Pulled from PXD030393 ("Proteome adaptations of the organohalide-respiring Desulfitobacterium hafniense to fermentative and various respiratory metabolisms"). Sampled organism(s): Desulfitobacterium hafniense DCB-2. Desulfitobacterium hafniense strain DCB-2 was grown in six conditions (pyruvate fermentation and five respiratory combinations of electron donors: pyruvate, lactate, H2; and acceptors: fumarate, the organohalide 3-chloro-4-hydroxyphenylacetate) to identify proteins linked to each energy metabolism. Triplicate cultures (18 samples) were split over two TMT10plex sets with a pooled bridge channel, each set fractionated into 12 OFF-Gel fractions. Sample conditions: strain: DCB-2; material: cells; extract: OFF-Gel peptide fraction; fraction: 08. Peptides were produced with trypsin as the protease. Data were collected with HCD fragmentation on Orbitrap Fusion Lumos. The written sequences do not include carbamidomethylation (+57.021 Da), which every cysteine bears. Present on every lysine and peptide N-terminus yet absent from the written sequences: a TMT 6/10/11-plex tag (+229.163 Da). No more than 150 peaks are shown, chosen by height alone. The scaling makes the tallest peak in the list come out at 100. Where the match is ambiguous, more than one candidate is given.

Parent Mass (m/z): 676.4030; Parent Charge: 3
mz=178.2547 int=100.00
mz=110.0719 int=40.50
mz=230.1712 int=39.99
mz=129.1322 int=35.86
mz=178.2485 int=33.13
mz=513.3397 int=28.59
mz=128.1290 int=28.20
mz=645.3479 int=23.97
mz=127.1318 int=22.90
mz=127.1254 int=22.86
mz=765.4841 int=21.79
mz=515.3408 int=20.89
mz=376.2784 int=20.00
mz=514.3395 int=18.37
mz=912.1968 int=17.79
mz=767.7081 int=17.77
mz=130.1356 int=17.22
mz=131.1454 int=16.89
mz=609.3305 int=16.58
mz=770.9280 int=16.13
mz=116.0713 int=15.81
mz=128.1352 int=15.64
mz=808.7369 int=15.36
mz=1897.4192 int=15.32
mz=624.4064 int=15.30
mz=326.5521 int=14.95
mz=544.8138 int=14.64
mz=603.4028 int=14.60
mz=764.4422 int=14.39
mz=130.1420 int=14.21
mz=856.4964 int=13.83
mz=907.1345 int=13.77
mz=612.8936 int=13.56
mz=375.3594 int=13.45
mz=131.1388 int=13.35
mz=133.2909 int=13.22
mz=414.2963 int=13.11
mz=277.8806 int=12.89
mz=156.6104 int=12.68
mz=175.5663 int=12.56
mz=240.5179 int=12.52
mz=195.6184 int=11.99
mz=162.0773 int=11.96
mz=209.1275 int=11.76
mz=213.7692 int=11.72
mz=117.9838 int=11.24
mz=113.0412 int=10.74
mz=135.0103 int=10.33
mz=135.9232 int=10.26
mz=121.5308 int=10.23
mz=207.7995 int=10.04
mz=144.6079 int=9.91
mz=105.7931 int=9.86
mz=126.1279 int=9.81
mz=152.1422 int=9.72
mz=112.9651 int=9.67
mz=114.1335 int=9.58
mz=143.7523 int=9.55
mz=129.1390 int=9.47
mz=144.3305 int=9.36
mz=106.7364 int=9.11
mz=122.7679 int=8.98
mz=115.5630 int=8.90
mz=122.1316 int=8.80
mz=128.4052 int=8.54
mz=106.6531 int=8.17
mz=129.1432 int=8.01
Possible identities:
1. IATHLHADEAIIHK [99%]
PTMs: only the fixed ones; Mass error: +7.0 ppm; Backbone bonds with an ion: 7 of 13; Protein match: aspartate kinase (Dhaf_3243, B8G1K9); Protein positions: 223-236; Protein's organism: Desulfitobacterium hafniense; Neutral mass: 2026.187 Da
Assignments:
imm(H)	110.0719
reporter	126.1279
reporter	127.1254
reporter	127.1318
reporter	128.1290
reporter	128.1352
reporter	129.1322
reporter	129.1390
reporter	129.1432
reporter	130.1356
reporter	130.1420
reporter	131.1388
reporter	131.1454
whole tag	230.1712
y1	376.2784
b2	414.2963
y2	513.3397
y2 isotope	514.3395
b3	515.3408
b8++	544.8138
b9++	609.3305
b5	765.4841